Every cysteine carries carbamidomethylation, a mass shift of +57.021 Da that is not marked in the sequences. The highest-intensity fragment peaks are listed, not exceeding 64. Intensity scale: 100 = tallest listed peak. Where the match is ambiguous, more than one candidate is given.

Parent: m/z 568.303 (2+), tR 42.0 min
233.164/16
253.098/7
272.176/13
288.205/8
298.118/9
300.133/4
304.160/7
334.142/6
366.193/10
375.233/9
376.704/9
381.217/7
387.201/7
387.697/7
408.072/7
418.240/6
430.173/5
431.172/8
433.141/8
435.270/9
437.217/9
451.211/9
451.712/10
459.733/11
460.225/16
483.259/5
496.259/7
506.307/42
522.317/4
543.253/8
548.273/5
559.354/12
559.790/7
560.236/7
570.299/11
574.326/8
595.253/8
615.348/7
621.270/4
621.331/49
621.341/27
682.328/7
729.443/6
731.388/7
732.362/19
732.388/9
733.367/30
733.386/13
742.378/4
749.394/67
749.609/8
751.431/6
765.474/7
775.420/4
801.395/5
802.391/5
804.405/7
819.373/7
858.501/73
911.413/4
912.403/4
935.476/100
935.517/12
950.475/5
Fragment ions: 288.205 -> y2 | 435.270 -> y3 | 506.307 -> y4 | 621.331 -> y5 | 749.394 -> y6 | 935.476 -> y7 | 387.201 -> b3 | 418.240 -> y3-NH3 | 731.388 -> y6-H2O | 732.362 -> y6-NH3 | 366.193 -> y6-H2O++ | 459.733 -> y7-NH3++ | 559.790 -> p-NH3++ | 334.142 -> int DAF | 430.173 -> int WQD | 543.253 -> int LWQD
Peptide: SLWQDAFLR - 90%
Modifications: none
Monoisotopic mass: 1134.5822 Da
Cleavages seen: 6 of 8
Protein: Oligopeptide transport system permease protein OppC (BruAb2_0687, Q577U0)
Protein positions: 19-27
Residues the ladder does not order: S1-L2, L8-R9

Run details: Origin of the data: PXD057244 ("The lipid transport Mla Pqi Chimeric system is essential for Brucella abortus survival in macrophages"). Taxon: Brucella abortus. Sample details: material: cell lysate; extract: Strep-tag affinity pull-down of MpcA (MagStrep XT beads). The proteins had been digested by trypsin. Recorded on timsTOF Pro.